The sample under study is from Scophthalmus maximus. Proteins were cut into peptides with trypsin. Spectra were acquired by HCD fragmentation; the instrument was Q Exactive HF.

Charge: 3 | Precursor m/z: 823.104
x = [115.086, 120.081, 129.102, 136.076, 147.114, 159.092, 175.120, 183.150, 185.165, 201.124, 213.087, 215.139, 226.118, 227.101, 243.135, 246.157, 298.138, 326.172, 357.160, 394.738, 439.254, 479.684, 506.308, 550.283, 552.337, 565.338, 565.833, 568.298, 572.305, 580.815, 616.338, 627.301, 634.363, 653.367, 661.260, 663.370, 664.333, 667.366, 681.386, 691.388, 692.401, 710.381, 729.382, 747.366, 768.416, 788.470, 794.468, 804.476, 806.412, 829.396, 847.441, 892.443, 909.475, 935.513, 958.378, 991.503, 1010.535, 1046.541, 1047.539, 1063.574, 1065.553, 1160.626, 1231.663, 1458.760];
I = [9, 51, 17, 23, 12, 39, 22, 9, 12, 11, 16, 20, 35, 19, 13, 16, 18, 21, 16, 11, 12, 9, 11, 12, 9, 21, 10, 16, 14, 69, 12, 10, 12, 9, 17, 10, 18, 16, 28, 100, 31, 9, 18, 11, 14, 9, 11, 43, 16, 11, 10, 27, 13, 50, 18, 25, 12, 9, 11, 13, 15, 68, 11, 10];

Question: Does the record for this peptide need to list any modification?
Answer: Negative.

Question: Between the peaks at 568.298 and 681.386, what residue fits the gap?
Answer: Spacing 113.088 -> leucine or isoleucine (L/I), residue mass 113.084.

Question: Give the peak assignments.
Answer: 175.120 y1 +R; 246.157 y2 +A; 506.308 y4 +FI; 634.363 y5 +Q; 691.388 y6 +G; 804.476 y7 +L; 935.513 y8 +M; 1063.574 y9 +Q; 1160.626 y10 +P; 580.815 y10^2; 1231.663 y11 +A; 616.338 y11^2; 729.382 y13^2 +PE; 243.135 b2 +EL; 568.298 b5 +PDL; 681.386 b6 +I; 794.468 b7 +L; 1010.535 b9 +DT; 1046.541 y9-17; 572.305 y10-17^2; 550.283 b5-18; 663.370 b6-18; 215.139 a2; 213.087 internal-PD; 226.118 internal-PQ; 227.101 internal-PE; 298.138 internal-PEA; 326.172 internal-LPD; 357.160 internal-PQM; 439.254 internal-LPDL; 552.337 internal-PDLIL; 667.366 internal-PDLILD; 120.081 imm(F); 1047.539 y9-17 isotope

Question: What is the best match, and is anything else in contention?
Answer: ELPDLILDTPEAPQMLGQFIAR
Reliability: near certain
Not ruled out: none found

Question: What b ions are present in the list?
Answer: b2, b5, b6, b7 and b9.

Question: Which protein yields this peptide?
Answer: Programmed cell death protein 4 (pdcd4a, A0A2U9BN35), residues 248 to 269; the same sequence is also encoded elsewhere (other genes: 1).